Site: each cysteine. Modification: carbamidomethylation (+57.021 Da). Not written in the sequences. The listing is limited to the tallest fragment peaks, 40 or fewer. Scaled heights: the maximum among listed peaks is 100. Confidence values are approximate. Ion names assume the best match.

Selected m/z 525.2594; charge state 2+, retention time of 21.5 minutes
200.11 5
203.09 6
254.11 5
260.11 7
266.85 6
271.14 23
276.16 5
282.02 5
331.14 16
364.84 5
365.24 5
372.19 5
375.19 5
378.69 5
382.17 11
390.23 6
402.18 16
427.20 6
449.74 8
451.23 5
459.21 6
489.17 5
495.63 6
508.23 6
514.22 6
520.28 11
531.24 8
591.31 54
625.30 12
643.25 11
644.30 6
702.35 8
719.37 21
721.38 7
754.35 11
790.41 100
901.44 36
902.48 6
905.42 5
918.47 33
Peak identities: 276.16 = y2, 520.28 = y4, 591.31 = y5, 719.37 = y6, 790.41 = y7, 918.47 = y8, 260.11 = b2, 331.14 = b3, 459.21 = b4, 702.35 = y6-NH3, 901.44 = y8-NH3, 451.23 = y8-NH3²⁺, 271.14 = internal AQA, 402.18 = internal AQAM
Candidate: MQAQAMIEK [0.99]
Mods: none; Elemental formula: C43H76N12O14S2; Calculated monoisotopic mass: 1048.5045 Da; Error: -0.3 ppm; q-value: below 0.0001; Protein's organism: Bos taurus; Observed mass: 1048.504 Da

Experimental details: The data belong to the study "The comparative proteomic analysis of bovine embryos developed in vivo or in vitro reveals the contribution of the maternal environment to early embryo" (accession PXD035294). The sample comes from Bos taurus. Sample conditions: material: pool of 4 embryos; time: 8-12 cell stage. Proteins were digested with trypsin. MS used: timsTOF.